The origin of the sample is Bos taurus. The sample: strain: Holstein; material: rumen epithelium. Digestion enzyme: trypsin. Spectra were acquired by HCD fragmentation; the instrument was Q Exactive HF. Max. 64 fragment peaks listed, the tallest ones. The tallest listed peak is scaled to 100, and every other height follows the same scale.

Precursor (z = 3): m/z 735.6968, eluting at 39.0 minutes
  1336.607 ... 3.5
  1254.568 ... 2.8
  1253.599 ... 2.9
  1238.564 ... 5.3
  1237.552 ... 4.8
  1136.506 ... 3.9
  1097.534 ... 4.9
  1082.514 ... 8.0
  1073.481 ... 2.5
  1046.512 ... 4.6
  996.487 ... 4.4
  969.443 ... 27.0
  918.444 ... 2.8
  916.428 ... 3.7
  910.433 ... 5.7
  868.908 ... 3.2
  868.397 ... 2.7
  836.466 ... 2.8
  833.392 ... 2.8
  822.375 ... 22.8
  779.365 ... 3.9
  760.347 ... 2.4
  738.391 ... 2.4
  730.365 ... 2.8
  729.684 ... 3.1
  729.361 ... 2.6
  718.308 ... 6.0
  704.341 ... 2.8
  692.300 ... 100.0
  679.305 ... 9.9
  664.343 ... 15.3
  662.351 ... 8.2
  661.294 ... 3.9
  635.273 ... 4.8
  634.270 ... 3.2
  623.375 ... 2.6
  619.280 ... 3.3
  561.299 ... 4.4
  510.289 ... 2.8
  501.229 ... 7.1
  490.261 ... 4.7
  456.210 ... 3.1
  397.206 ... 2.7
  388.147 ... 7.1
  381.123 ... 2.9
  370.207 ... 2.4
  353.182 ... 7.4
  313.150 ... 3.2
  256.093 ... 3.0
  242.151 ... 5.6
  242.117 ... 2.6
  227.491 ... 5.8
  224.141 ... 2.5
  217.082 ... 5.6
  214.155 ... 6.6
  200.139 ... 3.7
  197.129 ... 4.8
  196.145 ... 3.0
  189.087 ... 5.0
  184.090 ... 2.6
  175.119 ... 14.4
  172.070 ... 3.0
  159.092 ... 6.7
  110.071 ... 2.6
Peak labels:
- 664.343: y6
- 175.119: y1
- 353.182: b3-NH3
- 214.155: a2
- 242.151: b2
- 1238.564: y11 isotope
- 1237.552: y11
- 1136.506: y10
- 779.365: y7
- 916.428: y8
- 1336.607: y12
- 619.280: y11 2+
- 729.684: prec-NH3 3+
- 704.341: y13 2+
- 868.397: y16 2+
- 110.071: imm(H)
- 729.361: prec-H2O 3+
- 224.141: b2-H2O
- 370.207: b3
Peptide candidates: {"QLQVAEQAVTGYHDPFSGTR isolated at M+1": "75%", "QLQVAEQ[+0.9840]AVTGYHDPFSGTR": "10%"}
Deamidation and a 13C precursor both add about 1 Da.
Protein: Epiplakin 1 (EPPK1, A0A3Q1LMV9)
Protein positions: 354-373
Measured neutral mass: 2204.069 Da (M+1 peak)